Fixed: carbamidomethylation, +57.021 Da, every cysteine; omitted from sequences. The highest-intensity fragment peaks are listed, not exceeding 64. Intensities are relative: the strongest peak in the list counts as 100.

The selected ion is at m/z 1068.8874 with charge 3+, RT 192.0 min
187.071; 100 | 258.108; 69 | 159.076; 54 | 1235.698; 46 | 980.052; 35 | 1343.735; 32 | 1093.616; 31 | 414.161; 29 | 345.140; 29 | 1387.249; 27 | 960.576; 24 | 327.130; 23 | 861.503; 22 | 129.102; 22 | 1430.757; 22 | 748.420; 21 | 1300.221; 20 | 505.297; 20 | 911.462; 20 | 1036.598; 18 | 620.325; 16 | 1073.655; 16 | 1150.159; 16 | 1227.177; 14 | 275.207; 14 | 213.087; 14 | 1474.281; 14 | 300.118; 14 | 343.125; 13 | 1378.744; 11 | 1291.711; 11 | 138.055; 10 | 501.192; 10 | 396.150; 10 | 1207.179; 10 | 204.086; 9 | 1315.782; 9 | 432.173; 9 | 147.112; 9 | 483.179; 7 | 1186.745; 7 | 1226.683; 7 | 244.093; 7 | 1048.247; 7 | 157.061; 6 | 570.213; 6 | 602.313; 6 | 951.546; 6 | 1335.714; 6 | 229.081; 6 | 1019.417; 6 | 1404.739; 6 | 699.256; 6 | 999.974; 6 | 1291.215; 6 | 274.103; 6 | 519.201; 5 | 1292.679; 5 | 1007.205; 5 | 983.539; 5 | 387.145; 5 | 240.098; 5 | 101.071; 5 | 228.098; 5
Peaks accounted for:
mz,ion
147.112,y1
275.207,y2
505.297,y4
620.325,y5
748.420,y6
861.503,y7
960.576,y8
1073.655,y9
1186.745,y10
1315.782,y11
951.546,y16++
980.052,y17++
1036.598,y18++
1093.616,y19++
1150.159,y20++
1207.179,y21++
1235.698,y22++
1300.221,y23++
1343.735,y24++
1387.249,y25++
1430.757,y26++
1474.281,y27++
187.071,b2
258.108,b3
345.140,b4
432.173,b5
519.201,b6
1019.417,b11
129.102,y1-H2O
602.313,y5-H2O
1226.683,y22-H2O++
1227.177,y22-NH3++
1291.215,y23-H2O++
240.098,b3-H2O
327.130,b4-H2O
414.161,b5-H2O
501.192,b6-H2O
159.076,a2
274.103,internal SEG
1291.711,y23-H2O++ isotope
Likeliest peptide: DAASSSSEGNLNLGSLEEKEIIVIKDTEKK
Estimated confidence: 0.99
Modifications: none
Formula: C135H230N36O53
Theoretical neutral mass: 3203.6409 Da
Mass error: -0.2 ppm
Matched intensity: 81%
Bond coverage: 23 of 29
Precursor neutral mass: 3203.640 Da

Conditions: Sample organism: Homo sapiens. Sample details: material: ejaculated spermatozoa. The protein sample was treated with trypsin for digestion. Tandem mass spectra were obtained by HCD.